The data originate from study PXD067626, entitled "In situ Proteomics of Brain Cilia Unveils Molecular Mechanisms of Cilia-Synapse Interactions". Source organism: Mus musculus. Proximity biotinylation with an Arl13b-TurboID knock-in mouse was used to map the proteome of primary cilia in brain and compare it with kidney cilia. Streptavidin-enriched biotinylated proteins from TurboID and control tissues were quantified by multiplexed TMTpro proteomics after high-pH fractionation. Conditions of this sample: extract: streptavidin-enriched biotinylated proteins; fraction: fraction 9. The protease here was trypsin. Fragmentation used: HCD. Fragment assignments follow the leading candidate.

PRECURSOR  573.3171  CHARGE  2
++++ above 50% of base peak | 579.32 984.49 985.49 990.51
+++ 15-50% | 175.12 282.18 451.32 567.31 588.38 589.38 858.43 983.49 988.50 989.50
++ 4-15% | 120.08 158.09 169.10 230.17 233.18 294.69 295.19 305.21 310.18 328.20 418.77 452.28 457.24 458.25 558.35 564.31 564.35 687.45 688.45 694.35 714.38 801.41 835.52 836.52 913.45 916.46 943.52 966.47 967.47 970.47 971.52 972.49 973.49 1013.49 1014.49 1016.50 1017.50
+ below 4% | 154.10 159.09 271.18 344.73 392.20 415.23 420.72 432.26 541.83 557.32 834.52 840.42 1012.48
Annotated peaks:
579.32: y5
567.31: b2
175.12: y1
858.43: b5
120.08: immonium F
971.52: b6
158.09: y1-NH3
801.41: b4
564.31: parent-H2O++
943.52: a6
714.38: b3
694.35: y6
305.21: whole tag
452.28: b1
328.20: y3-NH3
840.42: b5-H2O
271.18: y2-NH3
415.23: y4-NH3
432.26: y4
Interpretation: [+304.2071]-FDFSGLR
Probability correct: 99%
Modifications: a TMTpro tag on the N-terminus
Chemical formula: C47[13C]7H81N11[15N]2O14
Theoretical neutral mass: 1144.6201 Da
From protein: Nck-associated protein 1-like (Nckap1l, Q8K1X4)
Organism: Mus musculus
Observed mass: 1144.620 Da